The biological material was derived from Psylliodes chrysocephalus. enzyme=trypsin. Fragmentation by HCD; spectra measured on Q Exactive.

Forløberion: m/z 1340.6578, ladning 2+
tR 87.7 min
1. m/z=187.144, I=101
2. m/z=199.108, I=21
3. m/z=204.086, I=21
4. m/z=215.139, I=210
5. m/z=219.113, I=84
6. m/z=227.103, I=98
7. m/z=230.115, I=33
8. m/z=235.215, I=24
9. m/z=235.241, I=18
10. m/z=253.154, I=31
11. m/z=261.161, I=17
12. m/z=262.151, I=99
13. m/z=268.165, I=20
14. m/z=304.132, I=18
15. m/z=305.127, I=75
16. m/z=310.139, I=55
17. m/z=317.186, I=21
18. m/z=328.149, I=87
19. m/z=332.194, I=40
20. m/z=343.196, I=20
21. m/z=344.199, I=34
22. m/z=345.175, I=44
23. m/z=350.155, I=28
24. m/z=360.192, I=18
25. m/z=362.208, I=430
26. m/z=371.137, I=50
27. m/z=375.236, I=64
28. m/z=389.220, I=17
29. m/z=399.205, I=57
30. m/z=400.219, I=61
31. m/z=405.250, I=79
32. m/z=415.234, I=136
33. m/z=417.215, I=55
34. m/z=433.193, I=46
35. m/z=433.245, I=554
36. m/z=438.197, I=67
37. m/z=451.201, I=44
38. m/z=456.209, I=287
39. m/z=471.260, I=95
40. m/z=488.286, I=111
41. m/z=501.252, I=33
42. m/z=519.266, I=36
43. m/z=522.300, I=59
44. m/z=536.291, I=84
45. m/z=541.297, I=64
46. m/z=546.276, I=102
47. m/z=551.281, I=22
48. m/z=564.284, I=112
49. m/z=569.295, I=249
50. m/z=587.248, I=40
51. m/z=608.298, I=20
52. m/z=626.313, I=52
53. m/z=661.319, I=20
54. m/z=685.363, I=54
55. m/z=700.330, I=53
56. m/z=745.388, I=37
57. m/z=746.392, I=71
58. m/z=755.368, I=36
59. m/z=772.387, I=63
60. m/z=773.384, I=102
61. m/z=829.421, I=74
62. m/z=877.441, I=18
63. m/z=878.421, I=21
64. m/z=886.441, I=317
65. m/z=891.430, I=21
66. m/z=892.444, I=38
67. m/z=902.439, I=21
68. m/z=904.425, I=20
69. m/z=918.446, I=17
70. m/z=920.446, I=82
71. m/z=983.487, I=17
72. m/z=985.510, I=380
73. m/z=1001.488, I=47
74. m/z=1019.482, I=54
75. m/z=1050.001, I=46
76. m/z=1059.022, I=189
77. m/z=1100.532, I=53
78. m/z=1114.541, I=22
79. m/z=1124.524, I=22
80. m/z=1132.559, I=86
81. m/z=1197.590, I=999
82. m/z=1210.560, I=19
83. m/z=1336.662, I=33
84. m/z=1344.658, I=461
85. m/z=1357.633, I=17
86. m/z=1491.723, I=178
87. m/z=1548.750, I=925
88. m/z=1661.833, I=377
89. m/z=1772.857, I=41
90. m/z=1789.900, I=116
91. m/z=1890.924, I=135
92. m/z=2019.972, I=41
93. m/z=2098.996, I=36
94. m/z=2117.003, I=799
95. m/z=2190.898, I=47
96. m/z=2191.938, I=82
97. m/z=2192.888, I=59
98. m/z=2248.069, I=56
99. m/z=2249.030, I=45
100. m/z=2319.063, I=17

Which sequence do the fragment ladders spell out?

Converting the precursor at m/z 1340.6578 (2+) to neutral mass gives 2679.301 Da.

Beginning at water plus a proton (19.018), read the y ions from the C-terminus:
y2 262.151: +243.133 = possibly D + K, or R + S
y3 375.236: +113.085 = L/I
y4 522.300: +147.064 = F
y5 685.363: +163.063 = Y
y7 829.421: +144.058 = possibly G + S
y8 886.441: +57.020 = G
y9 985.510: +99.069 = V
y10 1100.532: +115.022 = D
y11 1197.590: +97.058 = P
y12 1344.658: +147.068 = F
y13 1491.723: +147.065 = F
y14 1548.750: +57.027 = G
y15 1661.833: +113.083 = L/I
y16 1789.900: +128.067 = Q
y18 2019.972: +230.072 = possibly D + D, or E + T
y20 2248.069: +228.097 = possibly D + L/I, or E + V, or M + P, or N + N
Mass difference, last y ion to MH+: 432.24 = residues not identified by this step

Reading from the N-terminal end, the b series starts at a proton (1.007):
b2 215.139: +214.132 = possibly L/I + T
b3 362.208: +147.069 = F
b4 433.245: +71.037 = A
b5 564.284: +131.039 = M
b? 891.430: +327.146 = residues not identified by this step
b? 1019.482: +128.052 = Q
b? 1132.559: +113.077 = L/I
b? 1336.662: +204.103 = possibly F + G

Between the cleavages of b 564.284 and y 2019.972, by the precursor mass: 97.06 = P

Sequence with mass gaps: [214.132]FAMP[230.072]QLGFFPDVG[144.058]YFL[243.133]. L is written for L/I.

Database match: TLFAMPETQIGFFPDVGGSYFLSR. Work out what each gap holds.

TL weighs 214.132, for the gap of 214.132.
ET weighs 230.090, for the gap of 230.072.
GS weighs 144.053, for the gap of 144.058.
SR weighs 243.133, for the gap of 243.133.
Calculated mass 2679.304 Da; observed 2679.301 Da.

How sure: 0.99
Fragment annotation: 262.151: y2 | 375.236: y3 | 522.300: y4 | 685.363: y5 | 829.421: y7 | 886.441: y8 | 985.510: y9 | 1100.532: y10 | 1197.590: y11 | 1344.658: y12 | 1491.723: y13 | 1548.750: y14 | 1661.833: y15 | 1789.900: y16 | 1890.924: y17 | 2019.972: y18 | 1059.022: y19 2+ | 2248.069: y20 | 215.139: b2 | 362.208: b3 | 433.245: b4 | 564.284: b5 | 891.430: b8 | 1019.482: b9 | 1132.559: b10 | 1336.662: b12 | 755.368: y6-NH3 | 1772.857: y16-NH3 | 2098.996: y19-H2O | 1050.001: y19-H2O 2+ | 344.199: b3-H2O | 415.234: b4-H2O | 546.276: b5-H2O | 1001.488: b9-H2O | 187.144: a2 | 405.250: a4 | 536.291: a5 | 199.108: int PE-CO | 219.113: int FA | 227.103: int PE | 230.115: int TQ | 261.161: int LF | 310.139: int PET-H2O | 328.149: int PET | 332.194: int LFA | 343.196: int TQI | 350.155: int FAM | 400.219: int TQIG | 456.209: int PETQ | 569.295: int PETQI | 626.313: int PETQIG